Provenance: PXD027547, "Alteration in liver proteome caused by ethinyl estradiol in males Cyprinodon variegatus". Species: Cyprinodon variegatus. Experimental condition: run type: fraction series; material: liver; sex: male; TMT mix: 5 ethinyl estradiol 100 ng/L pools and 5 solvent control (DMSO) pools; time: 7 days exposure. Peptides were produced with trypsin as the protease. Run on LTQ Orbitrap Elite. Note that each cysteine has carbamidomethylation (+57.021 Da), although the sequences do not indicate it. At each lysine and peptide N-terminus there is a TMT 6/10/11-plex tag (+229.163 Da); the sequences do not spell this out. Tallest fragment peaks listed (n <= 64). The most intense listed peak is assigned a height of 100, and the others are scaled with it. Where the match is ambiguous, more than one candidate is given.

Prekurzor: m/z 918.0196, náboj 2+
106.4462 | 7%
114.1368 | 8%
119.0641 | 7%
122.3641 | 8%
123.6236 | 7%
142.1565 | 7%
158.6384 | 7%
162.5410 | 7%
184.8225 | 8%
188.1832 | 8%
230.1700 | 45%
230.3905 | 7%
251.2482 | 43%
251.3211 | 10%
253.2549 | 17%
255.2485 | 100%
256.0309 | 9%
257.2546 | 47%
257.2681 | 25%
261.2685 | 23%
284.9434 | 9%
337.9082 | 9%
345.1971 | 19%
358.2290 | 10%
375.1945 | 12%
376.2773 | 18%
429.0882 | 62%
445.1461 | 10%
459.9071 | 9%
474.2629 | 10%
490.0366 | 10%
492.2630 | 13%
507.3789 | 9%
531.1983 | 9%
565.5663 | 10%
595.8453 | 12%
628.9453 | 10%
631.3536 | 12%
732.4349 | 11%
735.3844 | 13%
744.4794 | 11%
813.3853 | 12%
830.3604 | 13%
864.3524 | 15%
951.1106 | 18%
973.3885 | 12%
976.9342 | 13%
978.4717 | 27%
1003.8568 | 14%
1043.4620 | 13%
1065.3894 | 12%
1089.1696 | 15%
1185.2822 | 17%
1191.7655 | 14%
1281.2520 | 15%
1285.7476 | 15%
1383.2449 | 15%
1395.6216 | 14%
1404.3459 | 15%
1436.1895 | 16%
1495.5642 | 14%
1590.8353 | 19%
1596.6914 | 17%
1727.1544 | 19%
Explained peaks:
230.1700: intact tag
978.4717: b8
345.1971: b1
376.2773: y1
735.3844: b5
492.2630: b2
744.4794: y5
Rank 1: DFSVGGGELGPTLK, 0.90
Elemental formula: C77[13C]8H137N17[15N]2O25; Theoretical neutral mass: 1834.0242 Da; Precursor mass error: +0.2 ppm; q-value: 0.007; Protein match: long-chain-fatty-acid--CoA ligase (A0A3Q2E8K7); Location: 700-713; Organism: Cyprinodon variegatus; Order taken from the database: S3-G5, G6-E8, G10-L13